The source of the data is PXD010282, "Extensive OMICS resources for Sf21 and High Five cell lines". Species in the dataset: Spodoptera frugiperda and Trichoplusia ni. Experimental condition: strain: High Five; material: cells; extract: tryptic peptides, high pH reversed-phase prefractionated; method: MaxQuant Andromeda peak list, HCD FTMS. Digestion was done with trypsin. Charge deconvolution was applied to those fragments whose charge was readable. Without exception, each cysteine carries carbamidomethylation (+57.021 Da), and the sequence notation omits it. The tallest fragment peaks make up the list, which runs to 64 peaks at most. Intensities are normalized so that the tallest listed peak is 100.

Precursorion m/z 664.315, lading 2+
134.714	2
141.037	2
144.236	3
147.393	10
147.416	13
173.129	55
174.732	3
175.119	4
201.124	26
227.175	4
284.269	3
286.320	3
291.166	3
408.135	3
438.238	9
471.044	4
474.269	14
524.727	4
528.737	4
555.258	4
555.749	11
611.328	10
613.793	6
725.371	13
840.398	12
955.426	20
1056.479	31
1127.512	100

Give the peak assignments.
- 173.129: a2+
- 175.119: y1+
- 201.124: b2+
- 474.269: y4+
- 528.737: y9++
- 555.258: y10-H2O++
- 555.749: y10-NH3++
- 611.328: y5+
- 613.793: y11++
- 725.371: y6+
- 840.398: y7+
- 955.426: y8+
- 1056.479: y9+
- 1127.512: y10+

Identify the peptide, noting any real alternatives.
TVATDDNHGLER
Reliability: very strong, 99%
Lower-ranked matches: -

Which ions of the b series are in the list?
b2.